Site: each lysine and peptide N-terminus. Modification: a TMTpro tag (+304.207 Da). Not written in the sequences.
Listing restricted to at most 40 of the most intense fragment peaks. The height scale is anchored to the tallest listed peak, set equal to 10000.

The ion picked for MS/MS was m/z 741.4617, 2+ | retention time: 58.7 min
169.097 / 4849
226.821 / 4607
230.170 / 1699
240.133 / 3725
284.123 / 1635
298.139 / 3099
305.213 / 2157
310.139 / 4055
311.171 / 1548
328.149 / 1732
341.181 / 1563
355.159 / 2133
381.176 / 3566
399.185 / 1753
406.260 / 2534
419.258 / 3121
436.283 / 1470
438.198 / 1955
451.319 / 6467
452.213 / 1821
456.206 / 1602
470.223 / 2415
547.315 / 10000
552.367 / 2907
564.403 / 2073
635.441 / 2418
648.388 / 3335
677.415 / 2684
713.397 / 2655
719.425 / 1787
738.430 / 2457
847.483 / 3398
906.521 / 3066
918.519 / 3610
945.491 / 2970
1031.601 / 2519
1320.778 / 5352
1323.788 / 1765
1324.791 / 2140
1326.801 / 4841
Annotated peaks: 451.32 y1, 564.40 y2, 635.44 y3, 406.26 b1, 648.39 b3, 719.43 b4, 847.48 b5, 918.52 b6, 1031.60 b7, 305.21 whole tag
Leading candidate: TLEAQALK, 99%
Modifications: only the fixed ones; Elemental formula: C54[13C]14H118N12[15N]4O19; Monoisotopic mass: 1480.9110 Da; Precursor error: -1.5 ppm; Share of listed intensity explained: 25%; Order taken from the database: L2-E3

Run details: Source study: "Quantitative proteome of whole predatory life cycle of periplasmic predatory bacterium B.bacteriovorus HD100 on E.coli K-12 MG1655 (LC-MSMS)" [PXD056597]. The sample derives from Bdellovibrio bacteriovorus HD100. Sample conditions: strain: HD100 and K-12 MG1655; material: cell pellet; genotype: wild type; medium: Ca/HEPES buffer. Digested with trypsin. Recorded on Orbitrap Fusion Lumos.